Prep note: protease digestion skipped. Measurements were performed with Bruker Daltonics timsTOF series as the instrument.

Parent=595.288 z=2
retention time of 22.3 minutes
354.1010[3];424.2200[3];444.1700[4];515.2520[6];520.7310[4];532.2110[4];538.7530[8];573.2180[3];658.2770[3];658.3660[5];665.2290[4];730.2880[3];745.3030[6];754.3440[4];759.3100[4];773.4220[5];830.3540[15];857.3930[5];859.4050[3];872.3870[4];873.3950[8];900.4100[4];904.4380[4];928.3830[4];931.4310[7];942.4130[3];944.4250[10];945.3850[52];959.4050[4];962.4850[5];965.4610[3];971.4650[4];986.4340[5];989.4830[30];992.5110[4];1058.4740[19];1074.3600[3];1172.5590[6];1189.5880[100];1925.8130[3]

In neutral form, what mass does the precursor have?
Evaluating 2 × (m/z − 1.00728) gives 1188.561 Da.

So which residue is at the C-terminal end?
The residue is leucine or isoleucine (L/I).

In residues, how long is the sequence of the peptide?
A total of 11 residues.

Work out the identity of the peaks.
658.3660 y6
773.4220 y7
989.4830 y9
759.3100 b7
830.3540 b8
945.3850 b9
1058.4740 b10
971.4650 y9-H2O
928.3830 b9-NH3
520.7310 b10-H2O 2+

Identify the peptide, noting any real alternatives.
{"AESEDRAADLL": "very strong, 99%"}

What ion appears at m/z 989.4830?
m/z 989.4830 is identified as y9, representing the last 9 residues (SEDRAADLL), charge 1+.

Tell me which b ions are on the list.
b7, b8, b9 and b10.

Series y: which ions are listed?
y6, y7 and y9.

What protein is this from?
Biorientation of chromosomes in cell division protein 1-like 1 (BOD1L1, Q8NFC6), residues 1621 to 1631.